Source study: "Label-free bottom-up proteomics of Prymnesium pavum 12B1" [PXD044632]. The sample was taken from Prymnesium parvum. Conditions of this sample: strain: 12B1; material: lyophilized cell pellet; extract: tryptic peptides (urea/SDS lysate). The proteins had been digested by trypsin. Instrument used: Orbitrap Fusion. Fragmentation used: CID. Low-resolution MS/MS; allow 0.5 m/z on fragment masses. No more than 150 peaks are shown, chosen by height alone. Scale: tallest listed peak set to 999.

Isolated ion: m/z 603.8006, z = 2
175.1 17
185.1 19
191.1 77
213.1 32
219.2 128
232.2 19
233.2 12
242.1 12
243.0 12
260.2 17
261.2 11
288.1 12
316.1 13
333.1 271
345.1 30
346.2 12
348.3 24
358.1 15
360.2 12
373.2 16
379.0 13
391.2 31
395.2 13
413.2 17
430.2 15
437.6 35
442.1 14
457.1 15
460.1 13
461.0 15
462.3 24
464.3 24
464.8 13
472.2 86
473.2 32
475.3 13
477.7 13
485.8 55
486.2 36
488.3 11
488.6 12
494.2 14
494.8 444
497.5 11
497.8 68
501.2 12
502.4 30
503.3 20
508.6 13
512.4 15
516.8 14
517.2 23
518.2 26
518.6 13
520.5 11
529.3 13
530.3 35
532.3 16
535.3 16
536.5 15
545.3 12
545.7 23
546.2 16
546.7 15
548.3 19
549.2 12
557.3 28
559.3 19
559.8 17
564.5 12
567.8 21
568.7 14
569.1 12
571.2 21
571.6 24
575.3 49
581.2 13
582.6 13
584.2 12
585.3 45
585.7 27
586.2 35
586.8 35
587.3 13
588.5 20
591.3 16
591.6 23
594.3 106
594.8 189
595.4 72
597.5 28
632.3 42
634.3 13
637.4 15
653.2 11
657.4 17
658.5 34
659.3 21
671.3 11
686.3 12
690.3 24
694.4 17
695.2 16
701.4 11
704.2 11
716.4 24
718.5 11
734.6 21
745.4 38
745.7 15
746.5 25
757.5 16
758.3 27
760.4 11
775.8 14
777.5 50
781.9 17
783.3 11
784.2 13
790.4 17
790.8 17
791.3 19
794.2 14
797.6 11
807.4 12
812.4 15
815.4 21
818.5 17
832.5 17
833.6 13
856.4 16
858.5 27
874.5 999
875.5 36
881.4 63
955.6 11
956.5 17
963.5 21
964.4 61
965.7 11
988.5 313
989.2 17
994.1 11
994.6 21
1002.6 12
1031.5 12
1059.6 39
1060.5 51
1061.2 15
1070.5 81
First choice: FANPSDSDLIK - firm
Mods: none; Theoretical neutral mass: 1205.5928 Da; Mass error: -5.1 ppm; Backbone bonds with an ion: 7 of 10; From protein: Ankyrin repeat domain-containing protein (AB1Y20_021219, A0AB34JKX2); Protein positions: 32-42; Protein's organism: Prymnesium parvum; Residues whose order the peaks leave open: S7-I10
Fragment ions:
y8: 874.5
y9++: 494.8
y9: 988.5
b3: 333.1
precursor-H2O++: 594.8
b2: 219.2
a2: 191.1
b10: 1060.5
y7: 777.5
y5: 575.3
b6: 632.3
y10: 1059.6
y8 M+1: 875.5
y10++: 530.3
y5-H2O: 557.3
y6: 690.3
b5: 517.2